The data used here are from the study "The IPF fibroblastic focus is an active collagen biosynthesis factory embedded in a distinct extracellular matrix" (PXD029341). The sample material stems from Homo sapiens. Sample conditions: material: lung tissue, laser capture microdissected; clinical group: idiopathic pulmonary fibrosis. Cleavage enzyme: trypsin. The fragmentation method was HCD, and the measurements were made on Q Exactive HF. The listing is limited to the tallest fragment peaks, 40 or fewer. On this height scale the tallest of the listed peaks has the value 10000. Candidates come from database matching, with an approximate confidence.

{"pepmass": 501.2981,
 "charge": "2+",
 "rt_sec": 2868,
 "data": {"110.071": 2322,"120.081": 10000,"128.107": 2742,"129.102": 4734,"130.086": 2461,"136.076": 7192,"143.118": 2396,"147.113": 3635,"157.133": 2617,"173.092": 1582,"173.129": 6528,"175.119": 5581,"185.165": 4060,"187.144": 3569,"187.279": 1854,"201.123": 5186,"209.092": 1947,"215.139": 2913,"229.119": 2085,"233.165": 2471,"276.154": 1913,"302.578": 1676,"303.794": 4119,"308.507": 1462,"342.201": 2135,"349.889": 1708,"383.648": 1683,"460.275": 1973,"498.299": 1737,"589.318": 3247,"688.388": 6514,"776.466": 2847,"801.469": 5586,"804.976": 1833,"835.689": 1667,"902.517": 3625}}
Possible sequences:
- VTLVEAIEK, probability 0.99
Molecular formula: C45H80N10O15 | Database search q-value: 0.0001 | Source protein: Microtubule-actin cross-linking factor 1, isoforms 1/2/3/4/5 (MACF1, Q9UPN3) | Protein positions: 2745-2753 | Species: Homo sapiens
Annotation: 129.102 [y1-H2O] | 130.086 [y1-NH3] | 147.113 [y1] | 173.129 [a2] | 201.123 [b2] | 276.154 [y2] | 342.201 [internal LVE] | 460.275 [y4] | 589.318 [y5] | 688.388 [y6] | 801.469 [y7] | 902.517 [y8]